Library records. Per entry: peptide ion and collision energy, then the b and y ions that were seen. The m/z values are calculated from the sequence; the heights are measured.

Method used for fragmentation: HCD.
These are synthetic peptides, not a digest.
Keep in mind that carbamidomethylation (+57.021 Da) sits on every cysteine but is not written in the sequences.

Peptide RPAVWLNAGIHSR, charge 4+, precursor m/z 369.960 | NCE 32
175.119	19	y1
200.109	19	y3++
254.161	16	b2
256.651	4	y4++
262.151	30	y2
285.161	15	y5++
305.677	3	b5++
320.680	19	y6++
325.198	100	b3
377.701	10	y7++
399.210	57	y3
424.267	85	b4
434.243	6	y8++
512.294	15	y4
569.315	56	y5
610.346	31	b5
640.353	40	y6
723.430	1	b6
754.395	36	y7
867.480	8	y8

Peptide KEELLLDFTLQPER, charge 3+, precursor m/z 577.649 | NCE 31
175.119	15	y1
201.111	9	y3++
258.145	3	b2
265.140	1	y4++
304.162	3	y2
307.181	1	b5++
321.682	3	y5++
363.723	1	b6++
387.187	3	b3
401.214	100	y3
421.237	2	b7++
445.740	2	y7++
500.271	10	b4
529.273	64	y4
545.295	7	b9++
601.837	1	b10++
613.356	33	b5
642.357	56	y5
714.393	1	b12++
726.440	17	b6
743.405	32	y6
841.467	41	b7
890.473	9	y7
988.535	15	b8
1005.500	10	y8
1089.583	14	b9
1118.584	1	y9
1202.667	3	b10
1330.725	1	b11

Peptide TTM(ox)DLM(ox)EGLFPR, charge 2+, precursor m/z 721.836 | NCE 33
175.119	10	y1
203.103	22	b2
272.172	100	y2
350.138	2	b3
419.240	56	y3
433.215	2	y7++
465.165	19	b4
489.758	2	y8++
532.324	11	y4
578.249	6	b5
589.346	65	y5
620.789	7	y10++
671.312	2	y11++
718.388	63	y6
865.424	61	y7
978.508	29	y8
1093.535	48	y9
1240.570	10	y10